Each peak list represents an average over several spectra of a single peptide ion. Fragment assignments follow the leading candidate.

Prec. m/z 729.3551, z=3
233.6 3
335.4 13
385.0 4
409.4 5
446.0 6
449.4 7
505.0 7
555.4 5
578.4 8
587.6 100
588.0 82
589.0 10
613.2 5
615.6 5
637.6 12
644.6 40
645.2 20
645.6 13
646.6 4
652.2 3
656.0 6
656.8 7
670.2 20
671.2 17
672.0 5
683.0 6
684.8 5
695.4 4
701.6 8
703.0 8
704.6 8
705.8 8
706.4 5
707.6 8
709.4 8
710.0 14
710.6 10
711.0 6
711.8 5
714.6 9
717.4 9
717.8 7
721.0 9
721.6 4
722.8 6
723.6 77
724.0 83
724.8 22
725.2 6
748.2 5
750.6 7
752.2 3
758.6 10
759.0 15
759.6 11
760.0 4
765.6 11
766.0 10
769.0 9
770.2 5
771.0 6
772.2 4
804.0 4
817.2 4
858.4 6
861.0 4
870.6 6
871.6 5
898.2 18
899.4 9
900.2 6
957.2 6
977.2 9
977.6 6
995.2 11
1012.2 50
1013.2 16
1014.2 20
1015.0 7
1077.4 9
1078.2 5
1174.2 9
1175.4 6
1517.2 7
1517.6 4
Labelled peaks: y10++ 587.6; parent-H2O+++ 723.6; b9 1012.2; y11++ 644.6; y6 670.2; b8 898.2; b9 isotope 1013.2; b13++ 759.0; y6++ 335.4; y13++ 765.6; y9 1077.4; y10 1174.2; b17++ 977.2; b7 769.0; y12++ 709.4; b6 656.0; b4 446.0; y7 817.2; y6-H2O 652.2
What it could be: {"C[Carbamidomethyl]LGDPLLENPPYM[Oxidation]PPLESK": 0.99}
Formula: C97H152N22O31S2
Calculated monoisotopic mass: 2185.0435 Da
Bond coverage: 9 of 18

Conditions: The specimen is from Danio rerio. The fragmentation method was CID. Fragment masses are of low resolution, good to about 0.5 m/z.